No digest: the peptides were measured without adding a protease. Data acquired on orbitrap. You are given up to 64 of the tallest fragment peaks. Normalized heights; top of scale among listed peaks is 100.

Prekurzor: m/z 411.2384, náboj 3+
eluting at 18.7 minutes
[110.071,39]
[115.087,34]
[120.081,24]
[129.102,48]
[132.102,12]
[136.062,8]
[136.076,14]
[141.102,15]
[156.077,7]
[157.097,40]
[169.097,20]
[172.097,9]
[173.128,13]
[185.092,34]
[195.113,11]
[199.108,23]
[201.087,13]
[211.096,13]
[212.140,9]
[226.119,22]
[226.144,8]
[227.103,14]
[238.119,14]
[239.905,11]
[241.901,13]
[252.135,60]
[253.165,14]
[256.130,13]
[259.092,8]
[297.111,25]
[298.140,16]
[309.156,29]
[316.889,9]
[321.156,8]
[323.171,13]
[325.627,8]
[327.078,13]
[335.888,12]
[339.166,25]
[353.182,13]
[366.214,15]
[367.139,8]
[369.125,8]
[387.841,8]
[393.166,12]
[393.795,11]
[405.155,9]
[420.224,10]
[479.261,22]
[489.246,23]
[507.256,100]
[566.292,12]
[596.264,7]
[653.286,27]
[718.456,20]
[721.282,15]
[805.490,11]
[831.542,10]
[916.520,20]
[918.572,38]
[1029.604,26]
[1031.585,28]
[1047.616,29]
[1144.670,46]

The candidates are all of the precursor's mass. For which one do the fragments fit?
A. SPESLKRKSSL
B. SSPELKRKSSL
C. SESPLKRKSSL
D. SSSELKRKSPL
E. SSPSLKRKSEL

(A)
A count of matched b and y ions gives 7 for A, 4 for B, 4 for C, 3 for D and 2 for E.

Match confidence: 0.99
Identified fragments:
* 132.102 = y1
* 157.097 = a2
* 185.092 = b2
* 718.456 = y6
* 831.542 = y7
* 918.572 = y8
* 1029.604 = y9-H2O
* 1047.616 = y9
* 1144.670 = y10